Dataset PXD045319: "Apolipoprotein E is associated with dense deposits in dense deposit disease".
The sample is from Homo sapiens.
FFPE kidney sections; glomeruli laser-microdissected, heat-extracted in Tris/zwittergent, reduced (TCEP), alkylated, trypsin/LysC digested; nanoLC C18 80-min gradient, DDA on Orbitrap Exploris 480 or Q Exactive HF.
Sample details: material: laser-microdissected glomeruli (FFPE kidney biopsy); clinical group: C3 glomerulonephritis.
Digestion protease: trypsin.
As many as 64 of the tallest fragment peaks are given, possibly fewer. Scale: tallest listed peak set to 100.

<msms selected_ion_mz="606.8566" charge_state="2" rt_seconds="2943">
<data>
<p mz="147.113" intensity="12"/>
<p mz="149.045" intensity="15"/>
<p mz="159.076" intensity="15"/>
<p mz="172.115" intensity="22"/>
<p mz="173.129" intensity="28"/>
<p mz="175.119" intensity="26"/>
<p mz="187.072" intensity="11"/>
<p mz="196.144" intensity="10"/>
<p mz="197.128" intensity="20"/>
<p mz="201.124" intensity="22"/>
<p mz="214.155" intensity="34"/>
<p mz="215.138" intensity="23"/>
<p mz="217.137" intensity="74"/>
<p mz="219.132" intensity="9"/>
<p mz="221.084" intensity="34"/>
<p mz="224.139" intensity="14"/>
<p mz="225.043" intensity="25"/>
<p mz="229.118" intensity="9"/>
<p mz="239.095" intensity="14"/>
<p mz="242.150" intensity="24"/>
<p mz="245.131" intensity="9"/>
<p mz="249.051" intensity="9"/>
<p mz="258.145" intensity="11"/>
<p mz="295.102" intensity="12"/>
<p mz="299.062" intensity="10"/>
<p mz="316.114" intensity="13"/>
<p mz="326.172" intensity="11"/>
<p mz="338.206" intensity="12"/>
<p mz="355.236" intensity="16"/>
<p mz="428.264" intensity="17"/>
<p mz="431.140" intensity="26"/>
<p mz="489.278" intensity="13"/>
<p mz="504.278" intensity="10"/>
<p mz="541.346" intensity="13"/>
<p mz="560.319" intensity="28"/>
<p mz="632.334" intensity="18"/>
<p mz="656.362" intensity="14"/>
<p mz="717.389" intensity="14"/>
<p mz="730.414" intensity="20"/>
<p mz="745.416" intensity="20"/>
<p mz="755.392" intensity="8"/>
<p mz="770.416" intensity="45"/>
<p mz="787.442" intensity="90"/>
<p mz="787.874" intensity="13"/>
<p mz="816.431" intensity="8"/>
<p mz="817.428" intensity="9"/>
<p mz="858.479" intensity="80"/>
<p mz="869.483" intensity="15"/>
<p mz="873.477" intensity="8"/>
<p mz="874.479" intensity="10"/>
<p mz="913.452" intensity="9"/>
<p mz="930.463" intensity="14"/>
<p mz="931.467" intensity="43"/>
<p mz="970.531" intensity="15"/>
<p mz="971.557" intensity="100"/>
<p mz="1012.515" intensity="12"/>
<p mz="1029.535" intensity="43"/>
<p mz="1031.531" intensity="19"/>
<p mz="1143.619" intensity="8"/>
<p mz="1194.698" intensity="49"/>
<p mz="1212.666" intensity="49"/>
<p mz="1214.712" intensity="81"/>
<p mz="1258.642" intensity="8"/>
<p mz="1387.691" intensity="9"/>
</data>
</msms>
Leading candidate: QLLAGGIAGAVSR, 99%
Formula: C52H93N17O16
Monoisotopic mass: 1211.6986 Da
Precursor error: +0.0 ppm
Backbone bonds with an ion: 7 of 12
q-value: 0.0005
Protein's organism: Homo sapiens
Measured neutral mass: 1211.699 Da
Annotated peaks: 175.119 is y1+, 214.155 is a2+, 224.139 is b2-H2O+, 242.150 is b2+, 258.145 is int(AVS), 338.206 is b3-NH3+, 355.236 is b3+, 489.278 is y5+, 560.319 is y6+, 730.414 is y8+, 770.416 is y9-NH3+, 787.442 is y9+, 858.479 is y10+, 971.557 is y11+